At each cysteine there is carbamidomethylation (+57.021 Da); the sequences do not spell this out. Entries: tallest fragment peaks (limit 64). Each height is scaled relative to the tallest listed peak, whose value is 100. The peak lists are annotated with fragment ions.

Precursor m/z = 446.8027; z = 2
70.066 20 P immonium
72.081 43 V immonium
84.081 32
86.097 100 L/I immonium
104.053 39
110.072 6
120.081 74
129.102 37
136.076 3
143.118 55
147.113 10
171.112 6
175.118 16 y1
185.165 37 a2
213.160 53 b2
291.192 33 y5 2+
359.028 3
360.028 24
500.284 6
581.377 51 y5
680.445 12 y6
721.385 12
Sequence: VIVPVLPR - high, 90%
Modifications: none; Mass error: +0.3 ppm; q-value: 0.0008; Protein: Cobyric acid synthase (cobQ, Q88M97); Precursor neutral mass: 891.591 Da

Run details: Species of origin: Pseudomonas putida KT2440. Conditions of this sample: strain: PaW85 (KT2440 isogenic); material: whole cells; genotype: rluA deletion; medium: M9 glucose + casamino acids; time: mid-log phase. Proteolysis: trypsin. Analysis was carried out on LTQ Orbitrap XL.